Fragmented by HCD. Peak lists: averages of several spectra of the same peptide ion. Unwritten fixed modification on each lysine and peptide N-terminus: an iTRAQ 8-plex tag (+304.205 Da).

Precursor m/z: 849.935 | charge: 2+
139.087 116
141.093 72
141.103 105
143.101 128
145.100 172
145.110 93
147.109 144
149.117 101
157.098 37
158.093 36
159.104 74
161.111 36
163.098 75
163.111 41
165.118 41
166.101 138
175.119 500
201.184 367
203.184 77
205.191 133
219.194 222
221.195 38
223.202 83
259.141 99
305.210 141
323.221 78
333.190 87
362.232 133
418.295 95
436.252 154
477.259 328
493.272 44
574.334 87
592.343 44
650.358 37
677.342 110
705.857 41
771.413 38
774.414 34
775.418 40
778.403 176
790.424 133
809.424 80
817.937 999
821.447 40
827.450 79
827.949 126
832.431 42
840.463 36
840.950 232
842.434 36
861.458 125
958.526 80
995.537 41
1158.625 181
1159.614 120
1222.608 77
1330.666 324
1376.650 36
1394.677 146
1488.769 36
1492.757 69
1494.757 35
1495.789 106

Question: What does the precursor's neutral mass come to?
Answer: 1697.855 Da, the result of (m/z minus 1.00728) times 2.

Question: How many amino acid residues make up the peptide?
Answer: It contains 13 residues.

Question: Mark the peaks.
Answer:
y1-NH3: 158.093
y1: 175.119
y2-NH3: 259.141
cleaved tag: 305.210
b1: 362.232
b2: 477.259
b4: 677.342
y7-CH4SO: 774.414
b5: 790.424
precursor-CH4SO 2+: 817.937
b6: 861.458
y9-CH4SO: 958.526
y11-CH4SO: 1158.625
y11-CH4SO isotope: 1159.614
y11: 1222.608

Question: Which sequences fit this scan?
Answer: GDAELAQSISM[+15.9949]TR - 99%